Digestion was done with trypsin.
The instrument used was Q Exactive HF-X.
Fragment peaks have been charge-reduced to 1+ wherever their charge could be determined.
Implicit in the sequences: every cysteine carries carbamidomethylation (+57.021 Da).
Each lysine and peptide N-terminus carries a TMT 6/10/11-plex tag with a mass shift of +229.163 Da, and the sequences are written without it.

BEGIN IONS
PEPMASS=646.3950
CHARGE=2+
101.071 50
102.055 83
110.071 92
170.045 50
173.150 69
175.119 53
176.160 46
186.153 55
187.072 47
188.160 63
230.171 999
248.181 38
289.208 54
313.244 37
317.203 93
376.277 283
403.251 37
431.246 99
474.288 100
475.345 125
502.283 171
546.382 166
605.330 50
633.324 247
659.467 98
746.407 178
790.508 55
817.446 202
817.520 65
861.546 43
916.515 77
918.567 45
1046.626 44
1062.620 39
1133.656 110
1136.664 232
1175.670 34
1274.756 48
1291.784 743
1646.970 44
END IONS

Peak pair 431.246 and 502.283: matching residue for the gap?
Spacing 71.037 -> alanine (A), residue mass 71.037.

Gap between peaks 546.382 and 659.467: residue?
Here the gap is 113.085, a match for leucine or isoleucine (L/I) with its residue mass of 113.084.

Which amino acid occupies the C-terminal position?
Lysine, symbol K.

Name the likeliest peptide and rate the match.
* SNAMLAVK, 99%

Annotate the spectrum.
ion	m/z
y1	376.277
y2	475.345
y3	546.382
y4	659.467
y5	790.508
y6	861.546
b1	317.203
b2	431.246
b3	502.283
b4	633.324
b5	746.407
b6	817.446
b7	916.515
a1	289.208
a2	403.251
a3	474.288
a4	605.330
p	1291.784
cleaved tag	230.171